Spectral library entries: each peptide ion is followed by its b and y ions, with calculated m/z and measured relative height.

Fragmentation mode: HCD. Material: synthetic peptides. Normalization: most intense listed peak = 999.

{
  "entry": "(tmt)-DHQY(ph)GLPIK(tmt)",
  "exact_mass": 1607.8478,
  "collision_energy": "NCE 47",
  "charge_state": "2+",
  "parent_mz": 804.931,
  "x": [345.197, 376.276, 427.176, 455.687, 482.256, 489.360, 564.307, 586.413, 610.315, 699.497, 756.518, 853.344, 910.366, 1023.450],
  "intensity": [999, 649, 50, 40, 420, 100, 40, 619, 340, 40, 50, 70, 100, 20],
  "annotation": ["b1", "y1", "b4++", "b5++", "b2", "y2", "y7++", "y3", "b3", "y4", "y5", "b4", "b5", "b6"]
}

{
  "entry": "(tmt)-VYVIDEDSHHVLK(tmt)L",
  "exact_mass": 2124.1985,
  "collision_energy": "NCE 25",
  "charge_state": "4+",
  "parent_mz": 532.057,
  "x": [132.102, 329.239, 419.789, 436.249, 474.591, 488.319, 489.360, 492.302, 508.595, 512.286, 531.835, 546.289, 589.348, 591.370, 602.444, 653.869, 701.512, 704.454, 711.383, 712.854, 762.388, 767.925, 819.481, 838.571],
  "intensity": [20, 30, 20, 20, 130, 30, 80, 300, 20, 150, 420, 20, 160, 819, 70, 220, 30, 90, 999, 90, 20, 210, 60, 30],
  "annotation": ["y1", "b1", "y5++", "y9+++", "y10+++", "y6++", "y2", "b2", "b11+++", "y11+++", "y7++", "b12+++", "y8++", "b3", "y3", "y9++", "y4", "b4", "y10++", "b10++", "b11++", "y11++", "b5", "y5"]
}

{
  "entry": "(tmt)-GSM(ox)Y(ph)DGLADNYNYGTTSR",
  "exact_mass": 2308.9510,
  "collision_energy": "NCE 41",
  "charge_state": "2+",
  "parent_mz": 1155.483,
  "x": [175.119, 262.151, 287.192, 363.199, 374.224, 464.246, 521.259, 684.331, 798.374, 936.337, 961.437, 1049.421, 1075.480, 1190.507, 1261.544, 1374.628, 1431.650, 1512.592, 1546.677],
  "intensity": [759, 370, 659, 270, 739, 160, 430, 270, 180, 80, 120, 40, 999, 110, 100, 50, 420, 30, 40],
  "annotation": ["y1", "y2", "b1", "y3", "b2", "y4", "b3", "y6", "y7", "b6", "y8", "b7", "y9", "y10", "y11", "y12", "y13", "b11", "y14"]
}

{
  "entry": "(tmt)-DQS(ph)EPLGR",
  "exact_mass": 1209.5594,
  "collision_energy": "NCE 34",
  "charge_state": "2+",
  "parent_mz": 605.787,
  "x": [175.119, 232.140, 345.197, 442.277, 473.256, 571.320, 866.377, 979.434],
  "intensity": [370, 110, 410, 999, 130, 260, 30, 30],
  "annotation": ["y1", "y2", "b1", "y4", "b2", "y5", "y7", "b6"]
}